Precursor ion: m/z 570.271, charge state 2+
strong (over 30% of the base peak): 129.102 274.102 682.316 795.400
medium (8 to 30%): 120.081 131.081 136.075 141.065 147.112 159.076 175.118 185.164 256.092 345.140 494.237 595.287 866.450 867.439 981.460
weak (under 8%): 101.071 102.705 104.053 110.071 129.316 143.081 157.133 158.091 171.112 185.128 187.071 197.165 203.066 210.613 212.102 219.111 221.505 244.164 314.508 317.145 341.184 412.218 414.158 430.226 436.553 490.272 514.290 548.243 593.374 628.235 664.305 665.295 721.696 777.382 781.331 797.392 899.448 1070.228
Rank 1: ASDALSTSMTR, very strong
PTMs: none
Share of listed intensity explained: 64%
Bonds covered: 7 of 10
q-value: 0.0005
Order not fixed by the main ion series: A1-S2, S8-T10
Explained peaks: 104.053 imm. M, 131.081 a2, 141.065 b2-H2O, 157.133 AL-CO internal, 158.091 y1-NH3, 159.076 b2, 175.118 y1, 185.128 AL internal, 187.071 DA internal, 203.066 SD internal, 256.092 b3-H2O, 274.102 b3, 317.145 a4, 345.140 b4, 494.237 y4, 595.287 y5, 664.305 y6-H2O, 665.295 y6-NH3, 682.316 y6, 777.382 y7-H2O, 795.400 y7, 981.460 y9

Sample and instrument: Proteolysis: trypsin. Note that the instrument was Q Exactive.